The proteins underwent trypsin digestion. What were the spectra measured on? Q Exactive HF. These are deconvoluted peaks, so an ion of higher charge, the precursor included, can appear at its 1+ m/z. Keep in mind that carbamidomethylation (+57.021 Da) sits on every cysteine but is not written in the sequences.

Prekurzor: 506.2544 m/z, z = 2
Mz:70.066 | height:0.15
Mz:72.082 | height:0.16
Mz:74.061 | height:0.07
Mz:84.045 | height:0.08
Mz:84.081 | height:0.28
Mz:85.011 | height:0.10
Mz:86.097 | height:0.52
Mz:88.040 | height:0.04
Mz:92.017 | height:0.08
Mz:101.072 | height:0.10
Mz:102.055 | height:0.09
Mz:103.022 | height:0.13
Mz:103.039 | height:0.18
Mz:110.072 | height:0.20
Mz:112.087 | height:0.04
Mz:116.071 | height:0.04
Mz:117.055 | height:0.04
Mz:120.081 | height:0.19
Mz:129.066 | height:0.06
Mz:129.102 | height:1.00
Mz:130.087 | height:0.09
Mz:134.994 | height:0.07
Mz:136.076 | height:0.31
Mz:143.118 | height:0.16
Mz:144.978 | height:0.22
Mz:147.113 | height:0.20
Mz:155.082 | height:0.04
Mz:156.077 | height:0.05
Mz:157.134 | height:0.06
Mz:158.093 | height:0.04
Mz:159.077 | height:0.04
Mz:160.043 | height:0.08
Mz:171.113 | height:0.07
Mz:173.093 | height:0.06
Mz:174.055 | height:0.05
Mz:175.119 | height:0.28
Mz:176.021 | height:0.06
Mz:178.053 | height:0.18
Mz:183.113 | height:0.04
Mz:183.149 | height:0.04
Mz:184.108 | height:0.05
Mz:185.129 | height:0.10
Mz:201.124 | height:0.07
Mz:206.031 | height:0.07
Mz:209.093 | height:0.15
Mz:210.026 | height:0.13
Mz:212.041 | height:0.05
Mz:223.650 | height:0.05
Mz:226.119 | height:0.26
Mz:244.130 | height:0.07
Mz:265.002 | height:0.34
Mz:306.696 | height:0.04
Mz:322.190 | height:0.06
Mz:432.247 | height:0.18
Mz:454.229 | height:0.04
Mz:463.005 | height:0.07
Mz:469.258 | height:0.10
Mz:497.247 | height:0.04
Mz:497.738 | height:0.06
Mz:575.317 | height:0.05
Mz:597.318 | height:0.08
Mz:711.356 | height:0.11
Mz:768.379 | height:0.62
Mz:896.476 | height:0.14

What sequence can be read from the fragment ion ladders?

Neutral precursor mass: 1010.494 Da, from m/z 506.2544 at charge 2+.

y-ion ladder, read starting at the C-terminus, from H2O plus a proton (19.018):
y1 175.119: +156.101 = R
y2 322.190: +147.071 = F
y3 469.258: +147.068 = F
y4 597.318: +128.060 = Q
y5 711.356: +114.038 = N
y6 768.379: +57.023 = G
y7 896.476: +128.097 = K
Taking the last y ion from MH+ leaves 115.03 = D

The peptide DKGNQFFR is the match, with a theoretical mass of 1010.493 Da.

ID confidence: very high
Matched peaks: 175.12 (y(1)), 322.19 (y(2)), 469.26 (y(3)), 597.32 (y(4)), 711.36 (y(5)), 768.38 (y(6)), 896.48 (y(7)), 244.13 (b(2)), 158.09 (y(1)-NH3), 226.12 (b(2)-H2O), 88.04 (a(1)), 497.25 (precursor-H2O++), 497.74 (precursor-NH3++), 84.05 (immonium Q-NH3), 84.08 (immonium K-NH3), 101.07 (immonium Q), 112.09 (immonium R-NH3), 120.08 (immonium F)